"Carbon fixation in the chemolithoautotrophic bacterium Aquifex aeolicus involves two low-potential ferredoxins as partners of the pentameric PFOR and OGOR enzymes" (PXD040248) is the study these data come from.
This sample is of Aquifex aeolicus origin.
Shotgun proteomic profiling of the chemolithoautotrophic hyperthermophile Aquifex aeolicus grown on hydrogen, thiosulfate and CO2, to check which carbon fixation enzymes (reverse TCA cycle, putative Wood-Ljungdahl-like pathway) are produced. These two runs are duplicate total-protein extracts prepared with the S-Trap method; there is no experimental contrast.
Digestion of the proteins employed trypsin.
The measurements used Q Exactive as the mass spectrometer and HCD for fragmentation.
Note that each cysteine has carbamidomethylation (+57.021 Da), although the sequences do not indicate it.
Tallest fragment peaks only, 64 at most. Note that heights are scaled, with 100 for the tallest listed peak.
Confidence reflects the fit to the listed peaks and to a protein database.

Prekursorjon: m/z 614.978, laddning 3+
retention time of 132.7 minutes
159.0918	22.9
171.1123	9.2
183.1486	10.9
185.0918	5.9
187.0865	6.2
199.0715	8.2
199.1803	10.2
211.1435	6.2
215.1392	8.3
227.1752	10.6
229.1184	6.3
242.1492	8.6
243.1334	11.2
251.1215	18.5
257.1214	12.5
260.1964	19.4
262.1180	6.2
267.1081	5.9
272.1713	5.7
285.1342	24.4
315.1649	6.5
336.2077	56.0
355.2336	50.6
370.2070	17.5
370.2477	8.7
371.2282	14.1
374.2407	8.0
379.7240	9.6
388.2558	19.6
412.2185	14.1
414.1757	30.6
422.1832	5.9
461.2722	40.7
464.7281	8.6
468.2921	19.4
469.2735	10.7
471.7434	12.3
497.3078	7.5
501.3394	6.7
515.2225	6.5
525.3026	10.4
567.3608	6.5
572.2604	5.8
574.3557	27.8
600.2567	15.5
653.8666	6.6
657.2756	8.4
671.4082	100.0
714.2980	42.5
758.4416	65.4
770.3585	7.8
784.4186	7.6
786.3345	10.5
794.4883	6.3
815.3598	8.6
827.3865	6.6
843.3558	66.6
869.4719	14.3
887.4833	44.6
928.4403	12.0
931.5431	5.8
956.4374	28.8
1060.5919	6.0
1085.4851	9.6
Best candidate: FHEWWGLESPLSNIK [very high, 99%]
Molecular formula: C88H123N21O23
Matched intensity: 65%
Bonds covered: 12 of 14
Specificity: one end was not made by the enzyme
Stretches of unproven order: F1-H2, I14-K15
Assignments:
m/z 671.41: y(6)
m/z 843.36: b(6)
m/z 758.44: y(7)
m/z 336.21: y(6)²⁺
m/z 887.48: y(8)
m/z 461.27: y(4)
m/z 414.18: b(3)
m/z 956.44: b(7)
m/z 574.36: y(5)
m/z 285.13: b(2)
m/z 159.09: imm(W)
m/z 260.20: y(2)
m/z 600.26: b(4)
m/z 869.47: y(8)-H2O
m/z 412.22: internal PLSN
m/z 928.44: a(7)
m/z 243.13: internal LE
m/z 183.15: internal PL-CO
m/z 786.33: b(5)
m/z 525.30: internal PLSNI
m/z 379.72: y(7)²⁺
m/z 1085.49: b(8)
m/z 171.11: internal GL
m/z 815.36: a(6)
m/z 215.14: internal LE-CO
m/z 374.24: y(3)
m/z 315.16: internal LSN
m/z 211.14: internal PL
m/z 422.18: b(6)²⁺
m/z 185.09: internal SP
m/z 267.11: internal HE
m/z 572.26: a(4)